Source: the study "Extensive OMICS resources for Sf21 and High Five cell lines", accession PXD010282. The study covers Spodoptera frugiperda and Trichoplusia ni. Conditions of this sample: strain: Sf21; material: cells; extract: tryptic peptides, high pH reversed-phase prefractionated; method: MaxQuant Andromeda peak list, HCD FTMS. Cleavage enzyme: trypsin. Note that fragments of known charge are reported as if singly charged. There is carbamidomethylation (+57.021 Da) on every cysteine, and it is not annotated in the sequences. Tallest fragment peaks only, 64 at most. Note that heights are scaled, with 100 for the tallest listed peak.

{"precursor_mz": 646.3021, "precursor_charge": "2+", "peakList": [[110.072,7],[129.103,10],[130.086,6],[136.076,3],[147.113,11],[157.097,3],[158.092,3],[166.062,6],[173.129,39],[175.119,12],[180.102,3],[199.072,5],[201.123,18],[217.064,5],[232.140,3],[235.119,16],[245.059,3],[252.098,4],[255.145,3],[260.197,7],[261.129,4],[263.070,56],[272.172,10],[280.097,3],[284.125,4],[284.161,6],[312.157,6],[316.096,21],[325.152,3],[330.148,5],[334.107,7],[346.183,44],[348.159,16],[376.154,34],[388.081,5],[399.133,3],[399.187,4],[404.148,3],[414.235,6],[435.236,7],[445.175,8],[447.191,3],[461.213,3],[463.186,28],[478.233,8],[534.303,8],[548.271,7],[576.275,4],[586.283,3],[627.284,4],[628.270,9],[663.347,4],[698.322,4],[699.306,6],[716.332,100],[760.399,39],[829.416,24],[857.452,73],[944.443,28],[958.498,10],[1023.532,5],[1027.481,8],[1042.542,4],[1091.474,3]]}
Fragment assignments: y_1 +R at 175.12, y_2 +G at 232.14, y_3 +N at 346.18, y_4 +D at 461.21, y_7 +APS at 716.33, y_8 +I at 829.42, y_9 +D at 944.44, y_10 +M[+15.9949] at 1091.47, b_2 +SL at 201.12, b_3 +M[+15.9949] at 348.16, b_4 +D at 463.19, b_5 +I at 576.28, y_1-NH3 at 158.09, y_6-H2O at 627.28, y_6-NH3 at 628.27, y_7-H2O at 698.32, y_7-NH3 at 699.31, y_10-CH4SO at 1027.48, b_3-CH4SO at 284.16, b_3-H2O at 330.15, b_4-CH4SO at 399.19, b_4-H2O at 445.18, a_2 at 173.13, a_5 at 548.27, internal LM[+15.9949] at 261.13, internal M[+15.9949]D at 263.07, internal LM[+15.9949]D at 376.15, internal M[+15.9949]DIA at 447.19
Call: SLM[+15.9949]DIAPSDNGR
Certainty: 99%
Modifications: oxidation on M3
Molecular formula: C51H86N16O21S
Mass error: +1.7 ppm
Intensity explained: 60%
Bond coverage: 8 of 11
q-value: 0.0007
Source protein: DNA topoisomerase 2 (LOC118272495, A0A2H1VFE3)
Species: Spodoptera frugiperda
Residues the ladder does not order: S1-L2, A6-S8